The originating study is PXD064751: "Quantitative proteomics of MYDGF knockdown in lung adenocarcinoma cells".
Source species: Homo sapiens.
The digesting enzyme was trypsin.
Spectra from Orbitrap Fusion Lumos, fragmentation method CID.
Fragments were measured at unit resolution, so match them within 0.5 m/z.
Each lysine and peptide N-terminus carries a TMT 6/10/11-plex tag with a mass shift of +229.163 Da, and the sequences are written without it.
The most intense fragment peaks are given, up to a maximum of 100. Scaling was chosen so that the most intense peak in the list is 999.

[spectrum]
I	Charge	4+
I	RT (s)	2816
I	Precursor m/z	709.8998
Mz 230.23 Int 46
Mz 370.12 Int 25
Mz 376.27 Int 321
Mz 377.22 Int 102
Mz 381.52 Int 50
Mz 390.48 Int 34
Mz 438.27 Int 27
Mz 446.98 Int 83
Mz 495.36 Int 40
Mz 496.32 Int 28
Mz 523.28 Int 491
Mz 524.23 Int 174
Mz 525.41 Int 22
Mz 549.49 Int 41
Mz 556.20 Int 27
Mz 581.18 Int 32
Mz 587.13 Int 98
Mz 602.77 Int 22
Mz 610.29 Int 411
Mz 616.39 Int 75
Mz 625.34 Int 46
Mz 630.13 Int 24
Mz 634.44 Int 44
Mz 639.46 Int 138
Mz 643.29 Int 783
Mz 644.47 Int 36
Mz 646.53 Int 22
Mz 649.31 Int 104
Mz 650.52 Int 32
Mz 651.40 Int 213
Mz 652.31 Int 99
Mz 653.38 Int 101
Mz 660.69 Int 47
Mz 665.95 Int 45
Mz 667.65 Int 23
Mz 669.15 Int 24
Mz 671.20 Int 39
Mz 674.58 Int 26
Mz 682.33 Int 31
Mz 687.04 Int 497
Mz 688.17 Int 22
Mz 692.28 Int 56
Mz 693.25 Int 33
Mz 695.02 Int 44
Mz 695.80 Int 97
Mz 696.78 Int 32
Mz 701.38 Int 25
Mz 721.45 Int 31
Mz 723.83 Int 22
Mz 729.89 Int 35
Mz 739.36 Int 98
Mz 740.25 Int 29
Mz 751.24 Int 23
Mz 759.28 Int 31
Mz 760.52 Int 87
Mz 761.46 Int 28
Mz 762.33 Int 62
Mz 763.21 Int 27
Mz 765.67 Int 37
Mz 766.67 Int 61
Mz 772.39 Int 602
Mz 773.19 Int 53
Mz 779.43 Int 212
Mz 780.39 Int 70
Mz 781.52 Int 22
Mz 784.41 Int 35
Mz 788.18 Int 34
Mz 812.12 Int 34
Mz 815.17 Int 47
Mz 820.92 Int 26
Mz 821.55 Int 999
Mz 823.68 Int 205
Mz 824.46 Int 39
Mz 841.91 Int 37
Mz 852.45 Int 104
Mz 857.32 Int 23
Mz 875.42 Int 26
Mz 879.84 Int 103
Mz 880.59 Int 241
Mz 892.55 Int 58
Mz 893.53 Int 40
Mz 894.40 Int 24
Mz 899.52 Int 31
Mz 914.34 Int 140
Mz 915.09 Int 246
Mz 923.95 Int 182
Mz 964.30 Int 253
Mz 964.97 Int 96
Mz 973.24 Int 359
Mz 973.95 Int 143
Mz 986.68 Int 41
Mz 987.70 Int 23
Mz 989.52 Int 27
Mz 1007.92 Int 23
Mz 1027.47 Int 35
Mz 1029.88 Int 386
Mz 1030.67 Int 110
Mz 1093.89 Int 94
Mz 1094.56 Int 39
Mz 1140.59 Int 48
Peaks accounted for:
m/z 376.27: y1
m/z 523.28: y2
m/z 651.40: y3
m/z 779.43: y4
m/z 892.55: y5
m/z 446.98: y5²⁺
m/z 823.68: b13²⁺
m/z 879.84: b14²⁺
m/z 923.95: b15²⁺
m/z 973.24: b16²⁺
m/z 1029.88: b17²⁺
m/z 1093.89: b18²⁺
m/z 852.45: b6-NH3
m/z 377.22: y1 M+1
m/z 524.23: y2 M+1
m/z 652.31: y3 M+1
m/z 780.39: y4 M+1
m/z 893.53: y5 M+1
Ranked matches:
* AIDALREFNEEGALSVLQQFK, 0.99
PTMs: only the fixed ones
Chemical formula: C122[13C]8H208N30[15N]2O38
Mass error: +5.8 ppm
Matched intensity: 31%
From protein: Heterogeneous nuclear ribonucleoprotein R (HNRNPR, O43390)
Protein positions: 64-84
Neutral mass: 2835.570 Da